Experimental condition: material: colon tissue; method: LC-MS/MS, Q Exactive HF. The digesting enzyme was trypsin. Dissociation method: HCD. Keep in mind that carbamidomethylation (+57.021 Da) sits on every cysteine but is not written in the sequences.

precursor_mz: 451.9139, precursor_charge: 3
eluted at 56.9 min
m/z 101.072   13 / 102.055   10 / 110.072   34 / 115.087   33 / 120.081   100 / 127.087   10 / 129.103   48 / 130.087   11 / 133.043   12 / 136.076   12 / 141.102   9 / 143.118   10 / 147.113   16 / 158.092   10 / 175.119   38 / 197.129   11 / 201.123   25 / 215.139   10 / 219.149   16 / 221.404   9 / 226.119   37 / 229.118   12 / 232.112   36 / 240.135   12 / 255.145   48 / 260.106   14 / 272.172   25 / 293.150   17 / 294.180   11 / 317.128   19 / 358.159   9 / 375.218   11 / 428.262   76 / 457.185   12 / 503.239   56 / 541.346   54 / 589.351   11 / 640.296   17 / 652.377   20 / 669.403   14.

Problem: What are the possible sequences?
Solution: CVGLSAPQLGVPR
P(correct): 99%
Not ruled out: none close

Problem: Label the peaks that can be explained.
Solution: y(1) 175.119 | y(2) 272.172 | y(4) 428.262 | y(5) 541.346 | y(6) 669.403 | b(2) 260.106 | b(3) 317.128 | y(1)-NH3 158.092 | y(2)-NH3 255.145 | y(6)-NH3 652.377 | y(7)-NH3++ 375.218 | a(1) 133.043 | a(2) 232.112 | Imm-Q 101.072

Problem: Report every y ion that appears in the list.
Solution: y1, y2, y4, y5 and y6.

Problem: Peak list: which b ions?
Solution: b2 and b3.

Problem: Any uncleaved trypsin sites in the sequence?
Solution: Zero.